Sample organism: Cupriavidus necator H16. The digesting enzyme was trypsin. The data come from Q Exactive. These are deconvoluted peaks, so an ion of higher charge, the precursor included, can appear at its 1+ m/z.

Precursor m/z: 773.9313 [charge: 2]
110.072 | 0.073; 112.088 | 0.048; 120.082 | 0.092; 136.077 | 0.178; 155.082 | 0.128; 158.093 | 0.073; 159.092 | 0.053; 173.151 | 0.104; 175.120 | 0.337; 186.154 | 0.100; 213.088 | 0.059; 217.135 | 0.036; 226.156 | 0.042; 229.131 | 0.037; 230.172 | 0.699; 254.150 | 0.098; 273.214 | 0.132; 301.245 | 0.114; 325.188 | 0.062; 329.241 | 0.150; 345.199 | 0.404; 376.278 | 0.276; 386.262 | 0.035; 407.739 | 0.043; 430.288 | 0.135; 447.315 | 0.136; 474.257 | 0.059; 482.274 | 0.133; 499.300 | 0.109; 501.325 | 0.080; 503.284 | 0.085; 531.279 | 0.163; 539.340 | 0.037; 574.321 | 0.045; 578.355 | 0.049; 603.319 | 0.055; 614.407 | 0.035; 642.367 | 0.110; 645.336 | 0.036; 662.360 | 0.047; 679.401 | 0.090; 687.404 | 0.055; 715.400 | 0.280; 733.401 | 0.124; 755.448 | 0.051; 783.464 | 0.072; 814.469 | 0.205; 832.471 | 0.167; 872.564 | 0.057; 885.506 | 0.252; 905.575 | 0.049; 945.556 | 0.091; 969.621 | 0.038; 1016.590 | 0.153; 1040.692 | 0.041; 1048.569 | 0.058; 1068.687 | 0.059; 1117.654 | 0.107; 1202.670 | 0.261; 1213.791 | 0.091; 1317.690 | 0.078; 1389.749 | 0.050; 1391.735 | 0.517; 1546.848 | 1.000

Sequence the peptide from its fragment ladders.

The precursor ion (m/z 773.9313, charge 2+) has a neutral mass of 1545.848 Da.

y-ion series, C-terminus onward, starting at 19.018 (water plus a proton):
y1 175.120: +156.102 = R
y(n) 499.300: +324.180 = a gap that this step does not resolve
y(n) 662.360: +163.060 = Y
y(n) 733.401: +71.041 = A
y(n) 832.471: +99.070 = V
y(n) 945.556: +113.085 = L/I
y(n) 1016.590: +71.034 = A
y(n) 1202.670: +186.080 = W
MH+ minus the last y ion: 344.19 = D with the terminal +229.16

b series, N-terminal end first, starting from the mass of a proton (1.007):
b1 345.199: +344.192 = D with the terminal +229.16
b2 531.279: +186.080 = W
b4 715.400: +184.121 = tentatively A + L/I, order unknown
b5 814.469: +99.069 = V
b6 885.506: +71.037 = A
b7 1048.569: +163.063 = Y

Partial sequence: (tmt)-DWALVAY<324.180>R. Leu and Ile weigh the same, so both are written L.

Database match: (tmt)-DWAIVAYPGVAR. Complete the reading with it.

The gap of 324.180 is PGVA, calculated 324.180.
The whole peptide comes to 1545.851 Da, against 1545.848 measured.

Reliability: 99%
Marked peaks: 230.17 -> whole tag | 345.20 -> b1 | 175.12 -> y1 | 715.40 -> b4 | 1202.67 -> y11 | 885.51 -> b6 | 814.47 -> b5 | 136.08 -> immonium Y | 832.47 -> y8 | 531.28 -> b2 | 1016.59 -> y10 | 482.27 -> y5-17 | 733.40 -> y7 | 499.30 -> y5 | 254.15 -> PGV internal | 945.56 -> y9 | 503.28 -> a2 | 158.09 -> y1-17 | 325.19 -> PGVA internal | 1048.57 -> b7 | 687.40 -> a4 | 159.09 -> immonium W | 112.09 -> immonium R-17 | 662.36 -> y6 | 574.32 -> a3 | 229.13 -> y2-17 | 645.34 -> y6-17